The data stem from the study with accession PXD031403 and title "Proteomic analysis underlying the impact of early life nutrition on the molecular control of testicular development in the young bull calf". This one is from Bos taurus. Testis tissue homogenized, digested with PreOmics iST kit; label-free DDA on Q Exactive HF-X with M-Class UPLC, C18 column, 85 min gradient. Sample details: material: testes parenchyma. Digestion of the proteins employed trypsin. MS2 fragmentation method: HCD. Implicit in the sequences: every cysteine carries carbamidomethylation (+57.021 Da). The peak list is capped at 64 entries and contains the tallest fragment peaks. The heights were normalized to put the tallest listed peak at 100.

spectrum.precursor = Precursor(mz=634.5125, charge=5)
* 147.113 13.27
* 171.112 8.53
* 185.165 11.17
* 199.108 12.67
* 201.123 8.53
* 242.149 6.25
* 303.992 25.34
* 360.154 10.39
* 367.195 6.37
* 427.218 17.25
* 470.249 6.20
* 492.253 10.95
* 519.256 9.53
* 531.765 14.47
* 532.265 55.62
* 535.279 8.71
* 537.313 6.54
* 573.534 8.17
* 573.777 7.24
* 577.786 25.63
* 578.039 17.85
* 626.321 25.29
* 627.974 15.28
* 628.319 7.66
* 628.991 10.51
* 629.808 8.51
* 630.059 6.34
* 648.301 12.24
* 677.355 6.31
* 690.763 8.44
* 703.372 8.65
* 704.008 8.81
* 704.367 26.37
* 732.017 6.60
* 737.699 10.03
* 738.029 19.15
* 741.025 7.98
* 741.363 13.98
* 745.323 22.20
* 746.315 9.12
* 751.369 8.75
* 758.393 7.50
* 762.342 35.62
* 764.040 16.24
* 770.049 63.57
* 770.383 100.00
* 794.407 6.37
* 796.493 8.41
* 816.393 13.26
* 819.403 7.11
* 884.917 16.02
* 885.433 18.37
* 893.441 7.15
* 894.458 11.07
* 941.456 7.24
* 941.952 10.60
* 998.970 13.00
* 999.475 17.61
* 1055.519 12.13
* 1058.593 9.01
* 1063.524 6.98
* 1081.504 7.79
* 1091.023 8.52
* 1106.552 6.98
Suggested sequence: IQGGYENVPTIDIHMNQINFEREWHK
How sure: secure, 99%
Runners-up: -
Matched intensity: 47%; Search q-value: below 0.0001; Protein's organism: Bos taurus; Observed mass: 3167.526 Da; Order not fixed by the main ion series: I1-Q2, G3-Y5, M15-Q17, I18-E23, W24-H25
Marked peaks:
* 147.113 13.27 y1
* 171.112 8.53 none
* 185.165 11.17 none
* 199.108 12.67 none
* 201.123 8.53 none
* 242.149 6.25 b2
* 303.992 25.34 none
* 360.154 10.39 none
* 367.195 6.37 none
* 427.218 17.25 int. PTID
* 470.249 6.20 y3
* 492.253 10.95 none
* 519.256 9.53 b5
* 531.765 14.47 none
* 532.265 55.62 none
* 535.279 8.71 none
* 537.313 6.54 none
* 573.534 8.17 none
* 573.777 7.24 none
* 577.786 25.63 none
* 578.039 17.85 none
* 626.321 25.29 none
* 627.974 15.28 y14^3
* 628.319 7.66 none
* 628.991 10.51 none
* 629.808 8.51 y9^2
* 630.059 6.34 none
* 648.301 12.24 b6
* 677.355 6.31 int. PTIDIH
* 690.763 8.44 none
* 703.372 8.65 none
* 704.008 8.81 y16^3
* 704.367 26.37 none
* 732.017 6.60 none
* 737.699 10.03 y17^3
* 738.029 19.15 y17^3 isotope
* 741.025 7.98 none
* 741.363 13.98 none
* 745.323 22.20 b7-NH3
* 746.315 9.12 none
* 751.369 8.75 none
* 758.393 7.50 none
* 762.342 35.62 b7
* 764.040 16.24 none
* 770.049 63.57 y18^3
* 770.383 100.00 y18^3 isotope
* 794.407 6.37 none
* 796.493 8.41 none
* 816.393 13.26 y12^2
* 819.403 7.11 none
* 884.917 16.02 y13^2
* 885.433 18.37 none
* 893.441 7.15 none
* 894.458 11.07 none
* 941.456 7.24 y14^2
* 941.952 10.60 y14^2 isotope
* 998.970 13.00 y15^2
* 999.475 17.61 y15^2 isotope
* 1055.519 12.13 y16^2
* 1058.593 9.01 none
* 1063.524 6.98 none
* 1081.504 7.79 none
* 1091.023 8.52 none
* 1106.552 6.98 none